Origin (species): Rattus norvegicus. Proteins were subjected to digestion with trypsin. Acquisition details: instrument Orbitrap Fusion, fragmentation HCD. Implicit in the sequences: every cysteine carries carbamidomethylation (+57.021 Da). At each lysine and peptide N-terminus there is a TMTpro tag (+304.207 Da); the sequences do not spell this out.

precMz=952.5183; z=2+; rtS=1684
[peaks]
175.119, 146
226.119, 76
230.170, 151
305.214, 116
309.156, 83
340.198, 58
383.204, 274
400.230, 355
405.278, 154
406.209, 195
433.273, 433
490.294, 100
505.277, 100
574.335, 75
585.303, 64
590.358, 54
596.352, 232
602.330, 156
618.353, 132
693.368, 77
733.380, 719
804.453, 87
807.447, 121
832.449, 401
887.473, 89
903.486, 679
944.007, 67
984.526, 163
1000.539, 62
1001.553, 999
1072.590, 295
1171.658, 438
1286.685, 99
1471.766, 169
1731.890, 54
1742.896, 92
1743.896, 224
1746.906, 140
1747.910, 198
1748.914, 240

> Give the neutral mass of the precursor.
It is 1903.022 Da, since (m/z − 1.00728) × 2 gives that value.

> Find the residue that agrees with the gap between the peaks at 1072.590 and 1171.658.
The peaks are 99.068 apart, matching valine (V) with residue mass 99.068.

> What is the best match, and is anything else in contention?
QGQDVAPPPNPVPQR
Match probability: 99%
Alternative assignments: nothing close

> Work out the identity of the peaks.
y1	175.12
y3	400.23
y5	596.35
y7	807.45
y9	1001.55
y10	1072.59
y11	1171.66
y12	1286.69
y14	1471.77
b1	433.27
b2	490.29
b3	618.35
b4	733.38
b5	832.45
b6	903.49
b7	1000.54
y3-NH3	383.20
y6-NH3	693.37
y8-NH3	887.47
y9-NH3	984.53
a1	405.28
a3	590.36
a5	804.45
parent-NH3++	944.01
PQ internal	226.12
PPN internal	309.16
PPPN internal	406.21
PPNPV internal	505.28
PPPNPV internal	602.33
whole tag	305.21